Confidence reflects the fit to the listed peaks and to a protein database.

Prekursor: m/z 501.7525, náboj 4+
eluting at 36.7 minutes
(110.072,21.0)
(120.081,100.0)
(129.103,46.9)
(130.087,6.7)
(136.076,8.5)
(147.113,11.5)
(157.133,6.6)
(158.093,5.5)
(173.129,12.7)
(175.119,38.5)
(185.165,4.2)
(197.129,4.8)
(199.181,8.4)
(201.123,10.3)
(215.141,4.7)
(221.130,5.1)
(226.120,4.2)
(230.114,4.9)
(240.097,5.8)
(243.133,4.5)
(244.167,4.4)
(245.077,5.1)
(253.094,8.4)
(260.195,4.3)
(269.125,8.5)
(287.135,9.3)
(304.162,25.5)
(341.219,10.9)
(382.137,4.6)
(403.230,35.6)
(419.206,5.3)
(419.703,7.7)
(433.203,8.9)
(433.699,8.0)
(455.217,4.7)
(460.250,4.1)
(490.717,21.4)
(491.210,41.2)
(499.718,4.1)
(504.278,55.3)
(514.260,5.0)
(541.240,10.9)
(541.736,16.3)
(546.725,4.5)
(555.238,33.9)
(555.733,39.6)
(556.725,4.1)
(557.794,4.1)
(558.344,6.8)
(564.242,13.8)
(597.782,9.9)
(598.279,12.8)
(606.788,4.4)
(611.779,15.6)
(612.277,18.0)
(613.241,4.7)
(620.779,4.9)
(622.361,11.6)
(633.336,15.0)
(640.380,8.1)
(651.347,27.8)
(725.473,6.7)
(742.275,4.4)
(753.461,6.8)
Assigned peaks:
  175.12 y1
  304.16 y2
  403.23 y3
  504.28 y4
  651.35 y5
  499.72 b8(2+)
  564.24 b9(2+)
  620.78 b10(2+)
  158.09 y1-NH3
  287.14 y2-NH3
  633.34 y5-H2O
  240.10 b2-H2O
  433.20 b7-H2O(2+)
  433.70 b7-NH3(2+)
  490.72 b8-H2O(2+)
  491.21 b8-NH3(2+)
  555.24 b9-H2O(2+)
  555.73 b9-NH3(2+)
  611.78 b10-H2O(2+)
  612.28 b10-NH3(2+)
  230.11 a2
  173.13 internal TV-CO
  201.12 internal TV
  215.14 internal EL-CO
  243.13 internal EL
  245.08 internal DE
  253.09 internal HD
  382.14 internal HDE
  110.07 Imm-H
  120.08 Imm-F
Peptide matches:
* QEKSC[+57.0215]LHDELLFTVER 99%
Formula: C86H138N24O29S
Calculated mass: 2002.9782 Da
Bond coverage: 8 of 15
Precursor neutral mass: 2002.981 Da
Stretches of unproven order: Q1-D8

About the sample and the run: Sample conditions: run type: standard. How were the ions fragmented? By HCD. The peptides are synthetic standards.